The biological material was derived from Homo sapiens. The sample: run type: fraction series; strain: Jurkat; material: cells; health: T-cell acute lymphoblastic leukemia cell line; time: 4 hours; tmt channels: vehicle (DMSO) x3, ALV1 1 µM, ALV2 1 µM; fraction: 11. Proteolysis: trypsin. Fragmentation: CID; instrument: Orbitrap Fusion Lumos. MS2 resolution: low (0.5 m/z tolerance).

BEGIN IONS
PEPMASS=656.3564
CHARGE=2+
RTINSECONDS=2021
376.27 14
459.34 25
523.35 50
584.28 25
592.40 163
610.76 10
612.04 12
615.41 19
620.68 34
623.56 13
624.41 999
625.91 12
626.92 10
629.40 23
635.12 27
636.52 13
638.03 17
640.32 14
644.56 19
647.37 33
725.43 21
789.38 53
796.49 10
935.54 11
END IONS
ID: [TMT6plex]-M[Oxidation]SPLDM[Oxidation]K[TMT6plex], highly likely
Precursor error: +0.2 ppm; Cleavages seen: 2 of 6; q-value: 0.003; Stretches of unproven order: M1-D5
Matched peaks: 376.27 = y(1) | 459.34 = y(6)-H2O^2 | 523.35 = y(2) | 647.37 = p-H2O^2 | 789.38 = b(5)